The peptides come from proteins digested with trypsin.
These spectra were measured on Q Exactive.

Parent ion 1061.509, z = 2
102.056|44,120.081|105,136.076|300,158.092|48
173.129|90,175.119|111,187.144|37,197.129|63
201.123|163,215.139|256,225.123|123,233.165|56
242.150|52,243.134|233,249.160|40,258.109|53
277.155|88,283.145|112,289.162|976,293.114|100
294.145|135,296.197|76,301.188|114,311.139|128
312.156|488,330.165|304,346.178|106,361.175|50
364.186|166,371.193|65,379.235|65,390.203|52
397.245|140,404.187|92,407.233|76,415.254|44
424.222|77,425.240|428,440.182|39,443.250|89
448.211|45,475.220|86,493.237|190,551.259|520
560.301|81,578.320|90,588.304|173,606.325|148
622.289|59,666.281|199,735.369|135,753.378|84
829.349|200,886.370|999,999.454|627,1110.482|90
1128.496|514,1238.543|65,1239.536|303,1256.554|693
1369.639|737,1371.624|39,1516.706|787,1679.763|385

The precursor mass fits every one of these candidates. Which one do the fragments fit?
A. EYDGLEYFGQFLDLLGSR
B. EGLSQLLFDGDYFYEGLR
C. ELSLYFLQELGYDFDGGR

Candidate C. Totals of matched b and y ions: 2 for A, 1 for B and 17 for C.

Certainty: 99%
Matched peaks:
y1	175.119
y3	289.162
y4	404.187
y5	551.259
y6	666.281
y7	829.349
y8	886.370
y9	999.454
y10	1128.496
y11	1256.554
y12	1369.639
y13	1516.706
y14	1679.763
b2	243.134
b3	330.165
b4	443.250
b6	753.378
y1-17	158.092
y10-18	1110.482
y11-18	1238.543
y11-17	1239.536
b2-18	225.123
b3-18	312.156
b4-18	425.240
b5-18	588.304
b6-18	735.369
a1	102.056
a2	215.139
a4	415.254
LS-28 internal	173.129
LS internal	201.123
LQ internal	242.150
LY-28 internal	249.160
QE internal	258.109
LY internal	277.155
YF-28 internal	283.145
YF internal	311.139
SLY-18 internal	346.178
SLY internal	364.186
LQE internal	371.193
LYF internal	424.222
immonium F	120.081
immonium Y	136.076